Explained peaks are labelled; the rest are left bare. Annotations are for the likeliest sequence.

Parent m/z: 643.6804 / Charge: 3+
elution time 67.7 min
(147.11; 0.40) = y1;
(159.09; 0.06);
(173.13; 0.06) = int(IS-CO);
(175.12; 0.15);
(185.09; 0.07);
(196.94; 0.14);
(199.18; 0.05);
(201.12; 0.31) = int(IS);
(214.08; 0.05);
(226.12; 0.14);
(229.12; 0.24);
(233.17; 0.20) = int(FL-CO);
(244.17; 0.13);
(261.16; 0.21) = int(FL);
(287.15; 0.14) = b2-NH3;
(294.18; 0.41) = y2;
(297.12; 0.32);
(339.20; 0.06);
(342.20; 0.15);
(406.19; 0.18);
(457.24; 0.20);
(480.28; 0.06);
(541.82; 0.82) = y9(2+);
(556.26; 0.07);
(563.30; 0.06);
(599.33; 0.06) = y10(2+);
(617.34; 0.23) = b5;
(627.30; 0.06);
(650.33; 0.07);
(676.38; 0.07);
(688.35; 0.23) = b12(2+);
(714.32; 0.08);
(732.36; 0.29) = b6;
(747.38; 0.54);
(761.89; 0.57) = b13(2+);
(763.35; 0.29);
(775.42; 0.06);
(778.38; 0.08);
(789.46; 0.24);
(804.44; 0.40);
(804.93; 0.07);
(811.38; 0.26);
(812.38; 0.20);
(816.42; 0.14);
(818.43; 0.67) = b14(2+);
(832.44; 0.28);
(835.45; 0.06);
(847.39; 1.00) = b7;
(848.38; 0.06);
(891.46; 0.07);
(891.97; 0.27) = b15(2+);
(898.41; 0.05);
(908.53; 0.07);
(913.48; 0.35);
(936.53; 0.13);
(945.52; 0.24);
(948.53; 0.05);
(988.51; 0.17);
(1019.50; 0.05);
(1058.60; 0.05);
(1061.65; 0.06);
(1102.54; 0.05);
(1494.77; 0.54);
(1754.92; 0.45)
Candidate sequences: {"FRVVDDDTRAISFLFK": "90%"}
Chemical formula: C89H137N23O25
Theoretical neutral mass: 1928.0156 Da
Precursor mass error: +2.0 ppm
Matched intensity: 44%
Species: Sordaria macrospora
Neutral mass: 1928.019 Da
Stretches of unproven order: F1-D5, T8-S12

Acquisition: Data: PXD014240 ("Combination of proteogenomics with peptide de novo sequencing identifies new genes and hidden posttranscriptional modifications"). Sample from Sordaria macrospora. Sample conditions: strain: R19027 (wild type); genotype: wild type; genome: PRJNA391581; material: mycelium; time: 7 days; medium: BMM liquid medium; method: trypsin digestion, pH 8. The peptides come from proteins digested with trypsin.